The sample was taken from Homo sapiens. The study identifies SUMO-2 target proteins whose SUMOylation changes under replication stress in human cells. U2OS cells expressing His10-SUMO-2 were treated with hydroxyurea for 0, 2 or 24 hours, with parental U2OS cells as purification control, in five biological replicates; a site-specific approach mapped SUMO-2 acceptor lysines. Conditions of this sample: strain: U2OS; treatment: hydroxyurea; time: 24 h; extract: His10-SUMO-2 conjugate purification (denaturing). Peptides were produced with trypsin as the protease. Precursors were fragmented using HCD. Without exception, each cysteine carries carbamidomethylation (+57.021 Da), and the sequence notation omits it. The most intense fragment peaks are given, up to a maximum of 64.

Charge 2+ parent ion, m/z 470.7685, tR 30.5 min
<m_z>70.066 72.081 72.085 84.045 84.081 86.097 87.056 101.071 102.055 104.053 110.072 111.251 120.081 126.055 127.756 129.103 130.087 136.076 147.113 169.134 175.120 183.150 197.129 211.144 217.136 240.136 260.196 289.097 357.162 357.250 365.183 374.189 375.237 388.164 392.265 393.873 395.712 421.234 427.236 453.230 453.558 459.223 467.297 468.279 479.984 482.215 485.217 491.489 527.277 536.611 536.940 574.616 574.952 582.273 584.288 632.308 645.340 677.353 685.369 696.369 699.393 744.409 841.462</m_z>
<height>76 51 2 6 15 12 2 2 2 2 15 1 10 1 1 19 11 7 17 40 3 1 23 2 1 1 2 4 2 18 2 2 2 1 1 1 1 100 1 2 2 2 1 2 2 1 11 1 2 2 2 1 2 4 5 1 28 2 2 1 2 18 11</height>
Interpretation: VPVCQPLK
Chance of being right: 99%
PTMs: only the fixed ones; Chemical formula: C42H73N11O11S; Monoisotopic mass: 939.5212 Da; Share of listed intensity explained: 85%; Backbone bonds with an ion: 6 of 7; Protein match: Zinc finger protein 687 (ZNF687, Q8N1G0); Position in protein: 278-285; Taxon: Homo sapiens; Precursor neutral mass: 939.522 Da; Residues the ladder does not order: C4-Q5
Ions assigned: 147.113 is y1+, 260.196 is y2+, 357.250 is y3+, 645.340 is y5+, 744.409 is y6+, 841.462 is y7+, 421.234 is y7++, 197.129 is b2+, 584.288 is b5+, 129.103 is y1-H2O+, 130.087 is y1-NH3+, 467.297 is y4-H2O+, 468.279 is y4-NH3+, 169.134 is a2+, 183.150 is PL-CO internal, 211.144 is PL internal, 289.097 is CQ internal, 357.162 is PVC internal, 388.164 is VCQ internal, 485.217 is PVCQ internal, 582.273 is PVCQP internal, 70.066 is imm(P), 72.081 is imm(V), 84.045 is imm(Q-NH3), 84.081 is imm(K-NH3), 86.097 is imm(L/I), 101.071 is imm(Q)